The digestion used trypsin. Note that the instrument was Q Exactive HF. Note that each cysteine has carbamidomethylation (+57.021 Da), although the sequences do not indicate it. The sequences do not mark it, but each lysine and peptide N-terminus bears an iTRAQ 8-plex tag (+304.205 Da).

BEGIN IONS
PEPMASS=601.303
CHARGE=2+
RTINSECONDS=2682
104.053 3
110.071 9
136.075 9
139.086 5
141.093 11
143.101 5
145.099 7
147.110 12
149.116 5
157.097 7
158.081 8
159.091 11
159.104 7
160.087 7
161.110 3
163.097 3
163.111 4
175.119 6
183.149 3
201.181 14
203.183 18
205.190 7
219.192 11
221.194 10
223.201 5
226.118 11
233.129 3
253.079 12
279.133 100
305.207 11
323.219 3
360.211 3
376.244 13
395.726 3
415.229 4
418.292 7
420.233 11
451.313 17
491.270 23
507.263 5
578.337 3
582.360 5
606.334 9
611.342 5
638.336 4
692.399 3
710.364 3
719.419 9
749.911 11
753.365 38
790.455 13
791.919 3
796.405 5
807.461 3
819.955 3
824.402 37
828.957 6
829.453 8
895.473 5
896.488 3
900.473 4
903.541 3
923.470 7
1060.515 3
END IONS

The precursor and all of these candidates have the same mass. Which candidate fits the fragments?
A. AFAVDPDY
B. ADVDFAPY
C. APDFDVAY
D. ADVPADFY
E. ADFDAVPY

Answer: E, ADFDAVPY. Matched b and y ions by option: 1 for A, 4 for B, 1 for C, 2 for D and 7 for E.

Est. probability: 98%
Labelled peaks: 136.075 Y immonium | 279.133 y2 | 305.207 whole tag | 376.244 b1 | 491.270 b2 | 638.336 b3 | 753.365 b4 | 796.405 a5 | 824.402 b5 | 895.473 a6 | 923.470 b6